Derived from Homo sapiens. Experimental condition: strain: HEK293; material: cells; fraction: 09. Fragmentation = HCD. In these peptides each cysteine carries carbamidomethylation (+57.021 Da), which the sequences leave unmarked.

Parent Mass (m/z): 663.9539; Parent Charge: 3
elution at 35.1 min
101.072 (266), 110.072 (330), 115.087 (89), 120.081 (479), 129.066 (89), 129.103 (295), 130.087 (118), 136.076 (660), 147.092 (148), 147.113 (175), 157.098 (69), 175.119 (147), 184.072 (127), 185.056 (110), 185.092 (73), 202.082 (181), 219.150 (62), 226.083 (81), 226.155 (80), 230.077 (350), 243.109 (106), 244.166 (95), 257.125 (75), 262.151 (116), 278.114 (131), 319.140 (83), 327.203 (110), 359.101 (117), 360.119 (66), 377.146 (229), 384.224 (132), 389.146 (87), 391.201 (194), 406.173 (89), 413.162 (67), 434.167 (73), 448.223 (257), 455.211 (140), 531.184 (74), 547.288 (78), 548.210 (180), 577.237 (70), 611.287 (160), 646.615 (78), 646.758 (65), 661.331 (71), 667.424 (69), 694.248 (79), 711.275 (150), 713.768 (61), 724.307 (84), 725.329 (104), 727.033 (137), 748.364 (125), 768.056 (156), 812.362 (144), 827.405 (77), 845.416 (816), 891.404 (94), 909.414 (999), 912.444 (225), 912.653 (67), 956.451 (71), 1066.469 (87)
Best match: NDFGNYNQQPSNYGPM[Oxidation]K, 0.99
Modified residues: oxidation on M16; Formula: C85H120N24O30S; Calculated monoisotopic mass: 1988.8323 Da; Error: +3.8 ppm; Matched intensity: 71%; Bond coverage: 12 of 16; Protein match: Heterogeneous nuclear ribonucleoproteins A2/B1 (HNRNPA2B1, P22626); Protein positions: 301-317; Measured neutral mass: 1988.840 Da; Residues whose order the peaks leave open: N1-D2, N7-Q9, P15-M16
Interpreted peaks:
101.072 (266) = imm(Q), 110.072 (330) = unassigned, 115.087 (89) = unassigned, 120.081 (479) = imm(F), 129.066 (89) = unassigned, 129.103 (295) = y1-H2O+, 130.087 (118) = y1-NH3+, 136.076 (660) = imm(Y), 147.092 (148) = unassigned, 147.113 (175) = y1+, 157.098 (69) = int. PS-CO, 175.119 (147) = unassigned, 184.072 (127) = unassigned, 185.056 (110) = unassigned, 185.092 (73) = int. PS, 202.082 (181) = a2+, 219.150 (62) = unassigned, 226.083 (81) = unassigned, 226.155 (80) = unassigned, 230.077 (350) = b2+, 243.109 (106) = int. NQ, 244.166 (95) = unassigned, 257.125 (75) = int. QQ, 262.151 (116) = unassigned, 278.114 (131) = int. NY, 319.140 (83) = int. FGN, 327.203 (110) = y3-CH4SO+, 359.101 (117) = unassigned, 360.119 (66) = b3-NH3+, 377.146 (229) = b3+, 384.224 (132) = y4-CH4SO+, 389.146 (87) = unassigned, 391.201 (194) = y3+, 406.173 (89) = a4+, 413.162 (67) = unassigned, 434.167 (73) = b4+, 448.223 (257) = y4+, 455.211 (140) = y8++, 531.184 (74) = b5-NH3+, 547.288 (78) = y5-CH4SO+, 548.210 (180) = b5+, 577.237 (70) = unassigned, 611.287 (160) = y5+, 646.615 (78) = unassigned, 646.758 (65) = unassigned, 661.331 (71) = y6-CH4SO+, 667.424 (69) = unassigned, 694.248 (79) = b6-NH3+, 711.275 (150) = b6+, 713.768 (61) = unassigned, 724.307 (84) = unassigned, 725.329 (104) = y6+, 727.033 (137) = unassigned, 748.364 (125) = y7-CH4SO+, 768.056 (156) = unassigned, 812.362 (144) = y7+, 827.405 (77) = unassigned, 845.416 (816) = y8-CH4SO+, 891.404 (94) = y8-H2O+, 909.414 (999) = y8+, 912.444 (225) = unassigned, 912.653 (67) = unassigned, 956.451 (71) = unassigned, 1066.469 (87) = unassigned